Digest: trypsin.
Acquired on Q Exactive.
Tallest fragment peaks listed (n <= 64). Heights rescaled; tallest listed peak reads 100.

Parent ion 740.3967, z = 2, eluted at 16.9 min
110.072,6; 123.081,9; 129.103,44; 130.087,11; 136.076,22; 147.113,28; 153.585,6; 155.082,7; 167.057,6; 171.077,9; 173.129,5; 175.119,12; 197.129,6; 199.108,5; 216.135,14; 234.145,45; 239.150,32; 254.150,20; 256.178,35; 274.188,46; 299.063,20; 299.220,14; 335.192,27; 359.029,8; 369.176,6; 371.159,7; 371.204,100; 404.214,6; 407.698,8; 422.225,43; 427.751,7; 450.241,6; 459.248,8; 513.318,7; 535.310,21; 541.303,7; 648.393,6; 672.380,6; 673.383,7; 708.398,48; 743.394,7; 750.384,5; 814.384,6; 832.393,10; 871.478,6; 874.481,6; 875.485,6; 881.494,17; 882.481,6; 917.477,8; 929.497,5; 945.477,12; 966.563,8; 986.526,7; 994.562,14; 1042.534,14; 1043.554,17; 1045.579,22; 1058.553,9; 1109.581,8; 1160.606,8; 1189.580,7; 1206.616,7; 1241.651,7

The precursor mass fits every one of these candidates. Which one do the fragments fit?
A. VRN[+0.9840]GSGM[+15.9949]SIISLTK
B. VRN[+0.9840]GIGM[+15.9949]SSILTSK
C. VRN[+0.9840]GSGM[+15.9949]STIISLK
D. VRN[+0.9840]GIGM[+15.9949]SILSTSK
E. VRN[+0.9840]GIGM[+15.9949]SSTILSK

Choose D, VRN[+0.9840]GIGM[+15.9949]SILSTSK. Matching b and y ions: 4 for A, 9 for B, 4 for C, 13 for D and 8 for E.

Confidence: very strong
Explained peaks:
129.103 y1-H2O
130.087 y1-NH3
147.113 y1
216.135 y2-H2O
234.145 y2
239.150 b2-NH3
256.178 b2
335.192 y3
371.204 b3
404.214 y4-H2O
407.698 b8-H2O++
422.225 y4
513.318 a5
535.310 y5
541.303 b5
648.393 y6
708.398 prec-CH4SO++
814.384 b8-H2O
832.393 b8
875.485 y9-CH4SO
945.477 b9
994.562 b10-CH4SO
1058.553 b10
1109.581 y11
1206.616 y12-H2O